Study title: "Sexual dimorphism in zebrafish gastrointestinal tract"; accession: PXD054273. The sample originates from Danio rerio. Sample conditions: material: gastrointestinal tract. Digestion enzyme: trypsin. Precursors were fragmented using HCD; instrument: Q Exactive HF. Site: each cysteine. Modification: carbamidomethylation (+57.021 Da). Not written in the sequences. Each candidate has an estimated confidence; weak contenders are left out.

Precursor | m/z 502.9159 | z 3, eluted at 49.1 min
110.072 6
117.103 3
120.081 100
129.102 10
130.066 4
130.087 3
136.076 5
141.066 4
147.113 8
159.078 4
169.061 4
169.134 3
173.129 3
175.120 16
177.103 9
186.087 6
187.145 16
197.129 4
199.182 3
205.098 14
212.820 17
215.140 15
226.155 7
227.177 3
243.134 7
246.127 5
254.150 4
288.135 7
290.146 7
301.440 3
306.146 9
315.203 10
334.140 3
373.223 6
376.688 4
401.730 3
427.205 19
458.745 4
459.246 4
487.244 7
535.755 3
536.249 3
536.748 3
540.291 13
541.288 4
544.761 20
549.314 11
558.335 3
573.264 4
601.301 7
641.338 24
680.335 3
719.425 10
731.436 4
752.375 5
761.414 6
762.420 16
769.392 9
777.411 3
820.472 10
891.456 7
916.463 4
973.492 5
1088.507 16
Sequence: FGTLN[Deamidated]GFQTLHDR
P(correct): 99%
Molecular formula: C67H99N19O21
Monoisotopic mass: 1505.7263 Da
Mass error: -0.3 ppm
Protein's organism: Danio rerio
Measured neutral mass: 1505.726 Da
Order not fixed by the main ion series: none
Fragment matches:
* 175.12 = y1 +R
* 290.15 = y2 +D
* 427.21 = y3 +H
* 540.29 = y4 +L
* 641.34 = y5 +T
* 769.39 = y6 +Q
* 916.46 = y7 +F
* 973.49 = y8 +G
* 487.24 = y8++
* 1088.51 = y9 +N[Deamidated]
* 544.76 = y9++
* 601.30 = y10++ +L
* 680.34 = y12++ +GT
* 205.10 = b2 +FG
* 306.15 = b3 +T
* 752.38 = y6-NH3
* 376.69 = y6-NH3++
* 535.76 = y9-H2O++
* 536.25 = y9-NH3++
* 288.14 = b3-H2O
* 573.26 = b6-H2O
* 177.10 = a2
* 141.07 = internal-GT-H2O
* 159.08 = internal-GT
* 187.15 = internal-TL-CO
* 197.13 = internal-TL-H2O
* 215.14 = internal-TL
* 110.07 = immonium H
* 120.08 = immonium F
* 536.75 = y9-NH3++ M+1